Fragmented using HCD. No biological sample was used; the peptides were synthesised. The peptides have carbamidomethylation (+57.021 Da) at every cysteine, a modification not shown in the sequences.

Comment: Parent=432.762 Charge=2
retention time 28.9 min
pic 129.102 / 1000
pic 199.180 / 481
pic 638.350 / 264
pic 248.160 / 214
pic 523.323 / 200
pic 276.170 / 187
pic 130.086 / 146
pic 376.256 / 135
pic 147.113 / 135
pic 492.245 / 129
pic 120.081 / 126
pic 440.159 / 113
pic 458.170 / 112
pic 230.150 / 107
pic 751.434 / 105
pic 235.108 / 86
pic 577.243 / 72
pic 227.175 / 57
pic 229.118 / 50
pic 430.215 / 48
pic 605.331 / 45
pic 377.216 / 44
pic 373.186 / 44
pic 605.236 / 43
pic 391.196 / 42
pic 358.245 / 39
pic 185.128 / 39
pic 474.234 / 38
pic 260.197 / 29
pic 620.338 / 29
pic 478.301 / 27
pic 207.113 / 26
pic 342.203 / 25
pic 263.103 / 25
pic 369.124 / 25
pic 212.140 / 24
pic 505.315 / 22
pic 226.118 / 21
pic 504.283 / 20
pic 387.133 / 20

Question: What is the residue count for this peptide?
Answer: 7 amino acid residues.

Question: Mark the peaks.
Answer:
147.113 y1
248.160 y2
376.256 y3
523.323 y4
638.350 y5
751.434 y6
227.175 b2
342.203 b3
129.102 y1-18
130.086 y1-17
230.150 y2-18
358.245 y3-18
505.315 y4-18
620.338 y5-18
199.180 a2
229.118 internal LD
235.108 internal DF-28
263.103 internal DF
276.170 internal FK
377.216 internal FKT
391.196 internal DFK
492.245 internal DFKT
504.283 internal LDFK
120.081 immonium F

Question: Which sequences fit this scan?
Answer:
  LLDFKTK | 0.99